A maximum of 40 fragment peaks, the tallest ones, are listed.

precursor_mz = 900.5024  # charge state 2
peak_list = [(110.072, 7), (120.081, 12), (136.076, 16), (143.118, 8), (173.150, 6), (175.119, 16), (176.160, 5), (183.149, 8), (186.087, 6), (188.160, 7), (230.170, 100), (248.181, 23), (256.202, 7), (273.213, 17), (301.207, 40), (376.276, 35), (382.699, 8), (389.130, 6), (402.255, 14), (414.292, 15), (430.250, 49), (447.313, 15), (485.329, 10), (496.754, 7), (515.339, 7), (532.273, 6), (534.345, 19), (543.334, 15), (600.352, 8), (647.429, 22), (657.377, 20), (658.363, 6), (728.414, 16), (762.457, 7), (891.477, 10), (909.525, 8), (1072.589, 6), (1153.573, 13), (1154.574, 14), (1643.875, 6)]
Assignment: [TMT6plex]-AEINAYFDISAK[TMT6plex]
Certainty: 0.99
Elemental formula: C77[13C]8H132N16[15N]2O24 | Calculated mass: 1798.9871 Da | Precursor mass error: +1.7 ppm | Bonds covered: 11 of 11 | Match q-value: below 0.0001 | Source protein: Phycobiliprotein ApcE (apcE, P28035)
Labelled peaks: [(120.081, "Imm-F"), (136.076, "Imm-Y"), (186.087, "int(NA)"), (230.170, "cleaved tag"), (273.213, "a1"), (301.207, "b1"), (376.276, "y1"), (402.255, "a2"), (430.250, "b2"), (447.313, "y2"), (515.339, "a3"), (534.345, "y3"), (543.334, "b3"), (647.429, "y4"), (657.377, "b4"), (728.414, "b5"), (762.457, "y5"), (891.477, "b6"), (909.525, "y6"), (1072.589, "y7"), (1153.573, "b8"), (1154.574, "b8 iso1")]

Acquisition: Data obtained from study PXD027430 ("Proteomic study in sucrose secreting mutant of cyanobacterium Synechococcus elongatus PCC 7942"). The sample originates from Synechococcus elongatus PCC 7942 = FACHB-805. Protein pellets digested with trypsin in ammonium bicarbonate/trifluoroethanol after TCEP/iodoacetamide; C18 StageTip cleanup; TMT labelling, pooled, SepPak cleanup; nanoLC C18 125 min gradient; Q Exactive HF-X, top-10 HCD. Digestion of the proteins employed trypsin.